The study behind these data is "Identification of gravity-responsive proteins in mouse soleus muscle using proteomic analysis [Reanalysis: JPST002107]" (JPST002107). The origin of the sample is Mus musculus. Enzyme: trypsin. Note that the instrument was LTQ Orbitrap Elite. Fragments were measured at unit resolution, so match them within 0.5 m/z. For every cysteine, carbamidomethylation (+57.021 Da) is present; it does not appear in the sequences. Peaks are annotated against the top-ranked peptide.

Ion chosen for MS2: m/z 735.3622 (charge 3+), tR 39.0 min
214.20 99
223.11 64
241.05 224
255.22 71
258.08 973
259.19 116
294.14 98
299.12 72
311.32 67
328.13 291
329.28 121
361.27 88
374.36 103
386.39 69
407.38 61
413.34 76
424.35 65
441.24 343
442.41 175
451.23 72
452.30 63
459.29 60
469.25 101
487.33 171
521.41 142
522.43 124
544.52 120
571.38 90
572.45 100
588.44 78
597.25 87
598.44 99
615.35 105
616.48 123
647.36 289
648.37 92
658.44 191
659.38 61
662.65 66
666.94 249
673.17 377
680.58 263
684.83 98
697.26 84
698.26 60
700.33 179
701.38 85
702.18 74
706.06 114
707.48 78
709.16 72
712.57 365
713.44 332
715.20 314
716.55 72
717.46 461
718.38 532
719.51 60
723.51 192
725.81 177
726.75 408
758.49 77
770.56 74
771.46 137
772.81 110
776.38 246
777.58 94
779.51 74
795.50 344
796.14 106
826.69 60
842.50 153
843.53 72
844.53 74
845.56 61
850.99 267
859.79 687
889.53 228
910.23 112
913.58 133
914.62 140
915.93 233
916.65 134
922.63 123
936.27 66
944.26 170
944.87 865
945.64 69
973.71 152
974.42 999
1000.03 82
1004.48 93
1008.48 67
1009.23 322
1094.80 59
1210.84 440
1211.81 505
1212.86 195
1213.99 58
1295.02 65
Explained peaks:
- y3+, 258.08
- y4+, 386.39
- y6+, 647.36
- y7+, 776.38
- y8+, 889.53
- y9+, 1004.48
- y11++, 616.48
- y12++, 680.58
- y14++, 795.50
- y16++, 915.93
- y17++, 944.87
- y18++, 1008.48
- b4+, 374.36
- b6+, 615.35
- b7+, 716.55
- b12++, 658.44
- b13++, 715.20
- b14++, 779.51
- b16++, 910.23
- b17++, 974.42
- y7-H2O+, 758.49
- b3-H2O+, 299.12
- b6-H2O+, 597.25
- b14-H2O++, 770.56
- a5+, 459.29
- b5-H2O+ or y5-H2O+, 469.25
- y5+ or b5+, 487.33
- b13-H2O++ or b19+++, 706.06
- y15++ or b15++, 859.79
- y6+ isotope, 648.37
Candidate sequences: {"TSQGLQTEQRADLECTKPAA": 0.99}
PTMs: only the fixed ones
Elemental formula: C89H150N28O35S
Monoisotopic mass: 2203.0539 Da
Source protein: Complement C3 (C3, P01027)
Species: Mus musculus
Cleavage: one end was not made by the enzyme
Order taken from the database: T1-S2, L5-Q6, R10-A11, C15-T16, P18-A20